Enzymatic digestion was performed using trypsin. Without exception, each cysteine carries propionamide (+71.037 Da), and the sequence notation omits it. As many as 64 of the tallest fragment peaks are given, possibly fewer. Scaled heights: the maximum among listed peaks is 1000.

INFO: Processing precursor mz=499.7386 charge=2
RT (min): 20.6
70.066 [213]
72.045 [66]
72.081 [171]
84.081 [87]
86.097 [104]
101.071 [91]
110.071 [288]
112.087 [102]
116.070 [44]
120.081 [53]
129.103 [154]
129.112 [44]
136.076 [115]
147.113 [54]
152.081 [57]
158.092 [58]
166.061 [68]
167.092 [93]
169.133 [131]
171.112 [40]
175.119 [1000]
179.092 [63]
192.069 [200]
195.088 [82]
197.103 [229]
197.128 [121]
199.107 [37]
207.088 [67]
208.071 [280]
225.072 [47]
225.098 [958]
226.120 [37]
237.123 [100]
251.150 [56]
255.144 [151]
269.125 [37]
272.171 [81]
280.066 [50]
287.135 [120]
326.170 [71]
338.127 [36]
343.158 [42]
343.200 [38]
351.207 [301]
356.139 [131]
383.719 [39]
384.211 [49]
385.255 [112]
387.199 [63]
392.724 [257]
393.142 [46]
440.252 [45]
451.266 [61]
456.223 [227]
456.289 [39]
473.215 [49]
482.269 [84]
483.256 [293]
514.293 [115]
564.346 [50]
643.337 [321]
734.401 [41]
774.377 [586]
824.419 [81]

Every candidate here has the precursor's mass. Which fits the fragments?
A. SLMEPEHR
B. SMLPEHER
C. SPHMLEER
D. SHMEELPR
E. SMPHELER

Final answer: D, SHMEELPR.

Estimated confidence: 99%
Assignments:
70.066  immonium P
86.097  immonium L/I
110.071  immonium H
112.087  immonium R-NH3
129.112  immonium R
158.092  y1-NH3
175.119  y1
197.103  a2
207.088  b2-H2O
225.098  b2
255.144  y2-NH3
272.171  y2
338.127  b3-H2O
356.139  b3
385.255  y3
456.223  y7++
514.293  y4
643.337  y5
774.377  y6